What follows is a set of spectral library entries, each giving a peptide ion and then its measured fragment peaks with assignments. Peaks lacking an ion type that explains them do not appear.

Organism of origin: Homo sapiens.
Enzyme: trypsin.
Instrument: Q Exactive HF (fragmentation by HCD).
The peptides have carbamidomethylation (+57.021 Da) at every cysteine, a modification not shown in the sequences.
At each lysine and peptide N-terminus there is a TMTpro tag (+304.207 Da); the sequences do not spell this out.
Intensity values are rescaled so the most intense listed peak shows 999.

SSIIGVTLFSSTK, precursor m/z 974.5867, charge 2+
305.215 301 cleaved tag
364.251 49 a(1)
371.229 52 internal SIIG
392.247 366 b(1)
451.286 54 a(2)
451.320 653 y(1)
461.266 97 b(2)-H2O
479.279 590 b(2)
552.369 343 y(2)
564.368 421 a(3)
574.354 147 b(3)-H2O
592.363 999 b(3)
639.401 362 y(3)
677.452 91 a(4)
705.448 681 b(4)
726.432 604 y(4)
762.469 631 b(5)
833.545 125 a(6)
861.539 610 b(6)
873.502 476 y(5)
944.574 167 b(7)-H2O
962.586 461 b(7)
986.583 277 y(6)
1057.660 211 b(8)-H2O
1075.672 232 b(8)
1087.633 497 y(7)
1186.696 91 y(8)
1194.739 49 a(9)
1222.740 177 b(9)
1243.722 585 y(9)
1309.765 115 b(10)
1356.802 156 y(10)
1556.914 80 y(12)
ID confidence: near certain, 99%

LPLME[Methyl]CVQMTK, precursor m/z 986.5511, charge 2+
183.149 56 internal PL-CO
211.144 91 internal PL
305.214 385 cleaved tag
342.185 65 internal PLM
390.303 476 a(1)
418.298 999 b(1)
435.138 30 internal ME[Methyl]C
451.320 270 y(1)
485.244 58 internal PLME[Methyl]
515.351 33 b(2)
552.368 190 y(2)
600.443 41 a(3)
628.435 139 b(3)
645.273 53 internal PLME[Methyl]C
683.409 151 y(3)
731.481 35 a(4)
744.342 44 internal PLME[Methyl]CV
759.476 81 b(4)
793.453 29 y(4)-H2O
794.443 43 y(4)-NH3
811.467 160 y(4)
902.534 63 b(5)
910.535 74 y(5)
1034.567 33 a(6)
1062.565 62 b(6)
1070.561 74 y(6)
1161.624 36 b(7)
1213.623 67 y(7)
1289.698 58 b(8)
1344.664 61 y(8)
1554.803 218 y(10)
ID confidence: very likely, 90%

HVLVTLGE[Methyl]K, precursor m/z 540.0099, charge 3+
110.072 376 imm H
183.113 32 internal VT-H2O
185.165 69 internal VL-CO
187.144 123 internal TL-CO
201.124 38 internal VT
213.159 39 internal VL
215.139 38 internal TL
221.640 175 b(1)(2+)
271.174 610 b(2)(2+)
305.214 173 cleaved tag
327.716 400 b(3)(2+)
377.250 80 b(4)(2+)
414.278 98 a(1)
418.769 270 b(5)-H2O(2+)
427.775 31 b(5)(2+)
442.273 999 b(1)
451.320 250 y(1)
513.348 72 a(2)
576.368 27 y(2)-H2O
594.378 122 y(2)
626.433 27 a(3)
633.392 40 y(3)-H2O
651.400 569 y(3)
654.426 258 b(3)
753.496 43 b(4)
764.485 102 y(4)
836.531 28 b(5)-H2O
865.534 71 y(5)
ID confidence: very likely, 90%